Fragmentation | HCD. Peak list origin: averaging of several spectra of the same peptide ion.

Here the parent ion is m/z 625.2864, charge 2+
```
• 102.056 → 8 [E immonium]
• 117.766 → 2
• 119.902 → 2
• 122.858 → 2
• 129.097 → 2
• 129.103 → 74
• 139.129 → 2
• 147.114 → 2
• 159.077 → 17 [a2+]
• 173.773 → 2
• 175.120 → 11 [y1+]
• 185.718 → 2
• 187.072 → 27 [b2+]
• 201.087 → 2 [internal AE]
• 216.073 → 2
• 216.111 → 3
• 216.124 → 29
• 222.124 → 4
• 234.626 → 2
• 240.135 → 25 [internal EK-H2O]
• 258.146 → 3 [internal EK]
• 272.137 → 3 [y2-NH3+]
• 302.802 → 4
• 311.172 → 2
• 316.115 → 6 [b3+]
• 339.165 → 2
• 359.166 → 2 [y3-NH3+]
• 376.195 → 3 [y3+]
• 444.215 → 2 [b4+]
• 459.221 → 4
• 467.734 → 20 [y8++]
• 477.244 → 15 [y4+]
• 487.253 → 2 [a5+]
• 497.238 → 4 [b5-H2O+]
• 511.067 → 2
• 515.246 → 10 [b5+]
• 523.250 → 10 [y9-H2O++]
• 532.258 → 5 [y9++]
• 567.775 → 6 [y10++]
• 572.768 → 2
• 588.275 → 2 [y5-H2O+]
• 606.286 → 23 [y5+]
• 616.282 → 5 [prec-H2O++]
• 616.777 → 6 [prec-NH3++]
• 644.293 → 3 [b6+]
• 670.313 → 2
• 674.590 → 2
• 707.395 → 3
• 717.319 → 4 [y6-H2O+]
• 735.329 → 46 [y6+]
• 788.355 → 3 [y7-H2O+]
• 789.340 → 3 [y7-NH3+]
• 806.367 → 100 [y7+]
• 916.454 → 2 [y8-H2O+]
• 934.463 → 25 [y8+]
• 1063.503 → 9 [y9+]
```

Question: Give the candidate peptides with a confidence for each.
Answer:
#1 DAEKAEETSNR | confident